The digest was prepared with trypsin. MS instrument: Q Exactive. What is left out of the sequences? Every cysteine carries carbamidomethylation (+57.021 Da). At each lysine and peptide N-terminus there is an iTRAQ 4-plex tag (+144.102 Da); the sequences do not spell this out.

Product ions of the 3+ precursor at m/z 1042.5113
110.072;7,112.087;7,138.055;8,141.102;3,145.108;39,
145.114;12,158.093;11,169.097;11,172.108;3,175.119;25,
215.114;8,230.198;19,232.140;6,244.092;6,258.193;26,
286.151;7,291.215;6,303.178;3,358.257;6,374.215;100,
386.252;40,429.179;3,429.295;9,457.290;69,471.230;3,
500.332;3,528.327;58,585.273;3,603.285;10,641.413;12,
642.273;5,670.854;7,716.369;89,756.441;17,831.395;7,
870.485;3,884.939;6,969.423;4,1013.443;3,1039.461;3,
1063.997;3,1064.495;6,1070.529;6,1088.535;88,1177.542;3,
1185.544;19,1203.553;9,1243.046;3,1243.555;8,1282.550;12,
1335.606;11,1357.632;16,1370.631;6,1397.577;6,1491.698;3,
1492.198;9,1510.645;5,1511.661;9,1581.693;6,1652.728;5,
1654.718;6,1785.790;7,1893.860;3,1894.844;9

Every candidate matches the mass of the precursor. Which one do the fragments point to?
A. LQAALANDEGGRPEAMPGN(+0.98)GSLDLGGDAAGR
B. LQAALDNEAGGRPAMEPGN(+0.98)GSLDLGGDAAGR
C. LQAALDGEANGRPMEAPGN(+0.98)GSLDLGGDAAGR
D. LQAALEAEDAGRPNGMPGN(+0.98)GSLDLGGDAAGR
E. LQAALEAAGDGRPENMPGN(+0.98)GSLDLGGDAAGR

B
b and y ions matched to peaks: 20 for A, 24 for B, 22 for C, 18 for D and 18 for E.

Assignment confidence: confident, 99%
Matched peaks:
ion	m/z
R-NH3 immonium	112.087
internal PA-CO	141.102
tag ion	145.108
y1-NH3	158.093
internal PA	169.097
y1	175.119
y2-NH3	215.114
a1	230.198
y2	232.140
internal NE	244.092
b1	258.193
y3-NH3	286.151
y3	303.178
a2	358.257
y4	374.215
b2	386.252
internal PAME	429.179
a3	429.295
b3	457.290
y5-H2O	471.230
a4	500.332
b4	528.327
y7-H2O	585.273
y7	603.285
b5	641.413
b12^2	670.854
y8	716.369
b6	756.441
y9	831.395
b7	870.485
b16^2	884.939
y23^2	1063.997
y23^2 13C	1064.495
y12-H2O	1070.529
y12	1088.535
y25^2	1185.544
y13	1203.553
y26^2	1243.046
y14-NH3	1243.555
y15	1357.632
y29^2	1370.631
y19	1785.790